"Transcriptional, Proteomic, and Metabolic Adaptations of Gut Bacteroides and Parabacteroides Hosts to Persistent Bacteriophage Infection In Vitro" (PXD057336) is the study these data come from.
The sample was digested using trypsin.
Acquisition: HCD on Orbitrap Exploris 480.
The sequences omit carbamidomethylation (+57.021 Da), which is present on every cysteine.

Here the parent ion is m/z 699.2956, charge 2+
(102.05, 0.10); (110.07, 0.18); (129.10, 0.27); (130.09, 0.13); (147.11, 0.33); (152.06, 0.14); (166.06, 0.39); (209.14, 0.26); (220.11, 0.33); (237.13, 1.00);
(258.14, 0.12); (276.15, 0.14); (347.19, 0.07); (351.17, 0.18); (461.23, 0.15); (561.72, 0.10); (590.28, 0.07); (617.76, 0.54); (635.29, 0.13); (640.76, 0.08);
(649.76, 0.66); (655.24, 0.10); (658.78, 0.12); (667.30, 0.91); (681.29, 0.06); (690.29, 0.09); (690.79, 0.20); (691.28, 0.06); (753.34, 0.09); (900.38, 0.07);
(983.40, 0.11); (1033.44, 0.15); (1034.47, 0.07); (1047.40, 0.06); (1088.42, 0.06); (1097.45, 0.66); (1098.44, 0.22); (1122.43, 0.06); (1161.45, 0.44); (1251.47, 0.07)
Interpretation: VHNM(+15.99)M(+15.99)YENAEK
Estimated probability: 0.99
Modified residues: oxidation on M4 and oxidation on M5 | Precursor error: +1.1 ppm | Intensity explained: 80% | Bond coverage: 10 of 10 | Order taken from the database: none
Interpreted peaks:
102.05: immonium E
110.07: immonium H
129.10: y(1)-H2O
130.09: y(1)-NH3
147.11: y(1)
209.14: a(2)
237.13: b(2)
258.14: y(2)-H2O
276.15: y(2)
347.19: y(3)
351.17: b(3)
461.23: y(4)
561.72: b(9)^2
590.28: y(5)
617.76: y(10)-CH4SO^2
640.76: y(10)-H2O^2
649.76: y(10)^2
667.30: precursor-CH4SO^2
690.29: precursor-H2O^2
690.79: precursor-NH3^2
753.34: y(6)
900.38: y(7)
983.40: y(8)-CH4SO
1047.40: y(8)
1097.45: y(9)-CH4SO
1122.43: b(9)
1161.45: y(9)
1251.47: b(10)